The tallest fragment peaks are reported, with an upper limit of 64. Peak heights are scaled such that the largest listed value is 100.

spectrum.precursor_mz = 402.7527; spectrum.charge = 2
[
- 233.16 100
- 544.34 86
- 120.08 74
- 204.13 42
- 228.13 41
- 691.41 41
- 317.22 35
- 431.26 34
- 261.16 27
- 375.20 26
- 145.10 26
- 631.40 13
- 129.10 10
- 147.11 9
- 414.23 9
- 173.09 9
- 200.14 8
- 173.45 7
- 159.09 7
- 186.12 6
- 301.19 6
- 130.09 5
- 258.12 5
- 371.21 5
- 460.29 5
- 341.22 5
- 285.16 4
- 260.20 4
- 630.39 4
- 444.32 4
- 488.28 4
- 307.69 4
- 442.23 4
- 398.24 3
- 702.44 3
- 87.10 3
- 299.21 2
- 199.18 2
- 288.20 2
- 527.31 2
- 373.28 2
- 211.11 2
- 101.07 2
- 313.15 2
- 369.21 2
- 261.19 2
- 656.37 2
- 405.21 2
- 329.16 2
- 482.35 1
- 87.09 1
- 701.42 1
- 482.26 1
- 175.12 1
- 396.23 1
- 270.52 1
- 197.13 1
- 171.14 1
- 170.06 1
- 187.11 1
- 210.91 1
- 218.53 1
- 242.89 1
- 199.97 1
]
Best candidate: LFINIGK
ID confidence: confident
Error: +0.4 ppm; Share of listed intensity explained: 80%; Backbone bonds with an ion: 6 of 6
Matched peaks: 120.08 [imm. F], 129.10 [y1-H2O], 130.09 [y1-NH3], 147.11 [y1], 186.12 [y2-H2O], 187.11 [y2-NH3], 200.14 [IN-CO internal], 204.13 [y2], 228.13 [IN internal], 233.16 [a2], 261.16 [b2], 285.16 [NIG internal], 299.21 [y3-H2O], 317.22 [y3], 341.22 [INI internal], 375.20 [FIN internal], 398.24 [INIG internal], 414.23 [y4-NH3], 431.26 [y4], 460.29 [a4], 488.28 [b4], 527.31 [y5-NH3], 544.34 [y5], 691.41 [y6]

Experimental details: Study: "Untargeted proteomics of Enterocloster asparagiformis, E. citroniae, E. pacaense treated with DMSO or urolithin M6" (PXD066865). Experimental condition: material: cell lysate; treatment: vehicle (DMSO); time: 4 h. Cleaved with trypsin. The mass spectrometer was Orbitrap Fusion.